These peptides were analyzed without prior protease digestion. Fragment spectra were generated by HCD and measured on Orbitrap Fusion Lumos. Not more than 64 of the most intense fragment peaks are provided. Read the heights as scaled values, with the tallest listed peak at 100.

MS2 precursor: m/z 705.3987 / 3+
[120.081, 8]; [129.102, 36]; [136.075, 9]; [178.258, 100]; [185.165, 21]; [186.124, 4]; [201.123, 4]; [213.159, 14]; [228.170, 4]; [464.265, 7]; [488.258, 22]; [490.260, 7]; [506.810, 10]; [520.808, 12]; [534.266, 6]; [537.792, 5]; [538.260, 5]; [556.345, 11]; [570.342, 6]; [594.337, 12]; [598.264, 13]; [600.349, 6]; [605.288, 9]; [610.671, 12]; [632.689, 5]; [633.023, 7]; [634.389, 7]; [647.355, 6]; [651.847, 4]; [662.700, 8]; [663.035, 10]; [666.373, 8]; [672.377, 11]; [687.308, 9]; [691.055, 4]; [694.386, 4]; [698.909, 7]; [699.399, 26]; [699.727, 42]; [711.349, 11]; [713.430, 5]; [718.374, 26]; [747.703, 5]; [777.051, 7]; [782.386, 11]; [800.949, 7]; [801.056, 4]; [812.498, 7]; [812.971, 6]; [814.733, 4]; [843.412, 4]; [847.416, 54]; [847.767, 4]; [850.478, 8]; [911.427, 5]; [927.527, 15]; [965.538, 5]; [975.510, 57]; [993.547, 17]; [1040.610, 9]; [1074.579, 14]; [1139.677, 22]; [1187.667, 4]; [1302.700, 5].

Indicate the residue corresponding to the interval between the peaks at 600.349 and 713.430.
The distance between the peaks is 113.081, which fits the residue mass of leucine or isoleucine (L/I), 113.084.

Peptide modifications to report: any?
Modifications to report: none.

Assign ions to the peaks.
975.510 y8, 847.416 y7, 699.727 p-NH3+++, 718.374 y6, 699.399 p-H2O+++, 1139.677 b11, 488.258 y8++, 185.165 int. IV-CO, 993.547 y18++, 927.527 b9, 213.159 int. IV, 1074.579 y9, 520.808 b10++, 594.337 y10++, 663.035 y18+++ M+1, 1040.610 b10, 605.288 y5, 850.478 y15++, 662.700 y18+++, 812.498 b8, 698.909 b13++, 634.389 b12++, 464.265 b9++, 490.260 y4, 600.349 b6, 570.342 b11++, 812.971 b15++, 537.792 y9++, 713.430 b7, 1302.700 y11, 1187.667 y10, 651.847 y11++, 186.124 b2, 228.170 int. VK, 201.123 y2-H2O

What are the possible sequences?
KGTQGKIVDLVKELDRDTV (confidence 99%)